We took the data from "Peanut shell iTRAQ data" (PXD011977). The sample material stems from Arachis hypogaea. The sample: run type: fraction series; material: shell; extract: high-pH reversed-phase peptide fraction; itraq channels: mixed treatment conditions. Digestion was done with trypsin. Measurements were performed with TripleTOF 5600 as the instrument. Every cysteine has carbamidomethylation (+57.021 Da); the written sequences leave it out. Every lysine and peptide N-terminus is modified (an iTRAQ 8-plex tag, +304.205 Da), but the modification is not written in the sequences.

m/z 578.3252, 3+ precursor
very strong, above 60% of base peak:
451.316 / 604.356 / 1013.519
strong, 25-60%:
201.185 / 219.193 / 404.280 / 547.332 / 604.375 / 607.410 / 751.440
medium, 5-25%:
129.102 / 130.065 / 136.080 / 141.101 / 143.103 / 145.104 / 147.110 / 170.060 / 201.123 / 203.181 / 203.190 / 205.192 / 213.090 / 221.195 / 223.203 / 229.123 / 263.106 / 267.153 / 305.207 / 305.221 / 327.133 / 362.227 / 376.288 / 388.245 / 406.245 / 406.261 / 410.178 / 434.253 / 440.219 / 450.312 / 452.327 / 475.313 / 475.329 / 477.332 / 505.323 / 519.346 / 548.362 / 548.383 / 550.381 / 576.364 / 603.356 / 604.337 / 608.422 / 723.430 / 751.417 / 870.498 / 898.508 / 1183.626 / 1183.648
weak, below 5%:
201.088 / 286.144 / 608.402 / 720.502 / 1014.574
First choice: VAEFFDLGVK
Certainty: confident
Next best: none
Modified residues: only the fixed ones | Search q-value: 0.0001 | Measured neutral mass: 1731.954 Da | Residues the ladder does not order: none
What each peak is: 451.316 -> y1, 550.381 -> y2, 607.410 -> y3, 720.502 -> y4, 404.280 -> b1, 475.313 -> b2, 604.356 -> b3, 751.440 -> b4, 898.508 -> b5, 1013.519 -> b6, 1183.626 -> b8, 376.288 -> a1, 576.364 -> a3, 723.430 -> a4, 870.498 -> a5, 201.088 -> int(AE)